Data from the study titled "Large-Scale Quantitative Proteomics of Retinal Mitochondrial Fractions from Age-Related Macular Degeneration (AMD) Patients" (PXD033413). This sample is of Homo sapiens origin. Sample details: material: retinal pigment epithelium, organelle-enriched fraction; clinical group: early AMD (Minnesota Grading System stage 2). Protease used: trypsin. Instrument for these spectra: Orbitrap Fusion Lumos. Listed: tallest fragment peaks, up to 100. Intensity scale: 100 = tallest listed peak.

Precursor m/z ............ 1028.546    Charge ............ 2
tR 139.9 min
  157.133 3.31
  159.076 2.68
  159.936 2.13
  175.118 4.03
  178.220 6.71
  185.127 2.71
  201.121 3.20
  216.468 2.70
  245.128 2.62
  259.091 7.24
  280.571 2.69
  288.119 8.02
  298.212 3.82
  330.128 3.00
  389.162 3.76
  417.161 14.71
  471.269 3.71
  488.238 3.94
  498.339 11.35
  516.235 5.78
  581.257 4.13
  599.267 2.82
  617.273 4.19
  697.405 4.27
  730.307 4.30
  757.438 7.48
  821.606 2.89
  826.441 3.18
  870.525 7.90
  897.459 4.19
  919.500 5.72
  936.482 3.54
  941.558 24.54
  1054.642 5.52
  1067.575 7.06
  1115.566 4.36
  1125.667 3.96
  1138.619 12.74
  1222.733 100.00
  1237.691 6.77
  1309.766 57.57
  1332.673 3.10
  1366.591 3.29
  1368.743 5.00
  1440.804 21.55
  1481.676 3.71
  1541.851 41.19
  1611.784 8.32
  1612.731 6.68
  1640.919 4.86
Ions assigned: 697.405 y7, 826.441 y8 +E, 1067.575 y11 +AVA, 1138.619 y12 +A, 1237.691 y13 +V, 1368.743 y14 +M, 1611.784 y17 +GGE, 936.482 y19(2+) +IF, 185.127 b2 +AL, 298.212 b3 +I, 157.133 a2
Call: ALIFGGEMVAAVAEVSGHLGK, high
Modified residues: none; Formula: C92H150N24O27S; Theoretical neutral mass: 2055.0823 Da; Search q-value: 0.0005; Protein match: Long-chain fatty acid transport protein 1 (SLC27A1, Q6PCB7); Location: 178-198; Precursor neutral mass: 2055.077 Da; Residues whose order the peaks leave open: A1-L2, G5-E7, A11-A13, V15-K21
Likely co-fragmented peptide: SAEEVTMSPAIAIMQPILR, 2+, precursor 1029.04. Ions: 159.076 b2, 175.118 y1, 288.119 b3, 417.161 b4, 498.339 y4, 617.273 b6, 757.438 y6, 870.525 y7, 941.558 y8, 1054.642 y9, 1222.733 y11, 1309.766 y12, 1440.804 y13, 1541.851 y14, 1640.919 y15